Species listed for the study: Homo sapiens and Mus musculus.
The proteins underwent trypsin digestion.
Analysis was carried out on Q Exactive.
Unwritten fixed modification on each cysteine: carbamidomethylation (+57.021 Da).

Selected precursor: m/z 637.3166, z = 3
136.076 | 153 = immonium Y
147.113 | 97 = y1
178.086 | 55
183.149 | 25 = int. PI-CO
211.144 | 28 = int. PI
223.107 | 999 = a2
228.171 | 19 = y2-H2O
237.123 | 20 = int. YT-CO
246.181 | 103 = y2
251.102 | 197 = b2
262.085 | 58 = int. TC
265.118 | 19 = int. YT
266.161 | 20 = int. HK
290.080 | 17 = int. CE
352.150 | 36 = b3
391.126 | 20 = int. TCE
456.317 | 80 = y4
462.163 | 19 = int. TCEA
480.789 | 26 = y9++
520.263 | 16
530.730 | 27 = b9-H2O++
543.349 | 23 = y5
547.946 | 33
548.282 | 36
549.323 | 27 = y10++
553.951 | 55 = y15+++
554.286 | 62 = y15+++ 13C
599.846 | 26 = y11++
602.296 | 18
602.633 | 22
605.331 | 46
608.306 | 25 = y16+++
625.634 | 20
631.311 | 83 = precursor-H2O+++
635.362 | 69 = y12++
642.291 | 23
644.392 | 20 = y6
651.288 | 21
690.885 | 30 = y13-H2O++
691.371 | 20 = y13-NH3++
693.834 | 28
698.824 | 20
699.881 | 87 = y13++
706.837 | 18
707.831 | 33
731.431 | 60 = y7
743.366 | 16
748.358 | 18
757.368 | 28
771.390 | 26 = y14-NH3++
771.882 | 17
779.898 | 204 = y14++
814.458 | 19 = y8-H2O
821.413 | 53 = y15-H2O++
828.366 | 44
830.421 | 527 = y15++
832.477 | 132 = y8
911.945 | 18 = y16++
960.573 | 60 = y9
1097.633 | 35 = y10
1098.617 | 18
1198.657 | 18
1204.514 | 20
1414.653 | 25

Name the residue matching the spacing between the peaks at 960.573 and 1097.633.
They sit 137.060 apart, and that matches histidine (H) (residue mass 137.059).

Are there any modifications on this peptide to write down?
Nope.

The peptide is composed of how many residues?
Residues: 17.

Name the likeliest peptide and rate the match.
SYTCEATHKTSTSPIVK, probability 99%